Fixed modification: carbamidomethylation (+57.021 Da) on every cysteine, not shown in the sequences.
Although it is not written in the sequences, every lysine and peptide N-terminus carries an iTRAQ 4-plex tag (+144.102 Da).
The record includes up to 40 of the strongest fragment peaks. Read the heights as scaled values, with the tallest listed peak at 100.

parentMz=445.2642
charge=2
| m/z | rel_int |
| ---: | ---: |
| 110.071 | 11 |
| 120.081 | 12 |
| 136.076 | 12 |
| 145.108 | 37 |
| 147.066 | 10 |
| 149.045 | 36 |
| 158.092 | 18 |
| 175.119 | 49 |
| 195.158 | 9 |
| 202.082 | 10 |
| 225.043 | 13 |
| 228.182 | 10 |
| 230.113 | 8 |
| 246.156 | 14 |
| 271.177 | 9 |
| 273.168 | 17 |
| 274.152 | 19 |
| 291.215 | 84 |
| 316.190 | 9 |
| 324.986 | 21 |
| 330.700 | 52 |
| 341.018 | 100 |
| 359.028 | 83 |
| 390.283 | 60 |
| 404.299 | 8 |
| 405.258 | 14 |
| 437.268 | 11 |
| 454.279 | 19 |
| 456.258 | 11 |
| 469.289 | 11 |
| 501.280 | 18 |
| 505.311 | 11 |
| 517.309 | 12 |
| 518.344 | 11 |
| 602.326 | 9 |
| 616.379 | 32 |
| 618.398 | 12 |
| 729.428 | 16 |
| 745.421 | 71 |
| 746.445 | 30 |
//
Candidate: EVTGALR 95%
Explained intensity: 21%
Residues whose order the peaks leave open: T3-A5
What each peak is: cleaved tag (145.108) | y1-NH3 (158.092) | y1 (175.119) | a1 (246.156) | y2-NH3 (271.177) | b1 (274.152) | b3-H2O (456.258) | y5 (517.309) | b5 (602.326) | y6 (616.379)

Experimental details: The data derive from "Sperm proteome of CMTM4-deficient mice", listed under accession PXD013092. Source organism: Mus musculus. Cleavage enzyme: trypsin. The mass spectrometer used for acquisition was Q Exactive.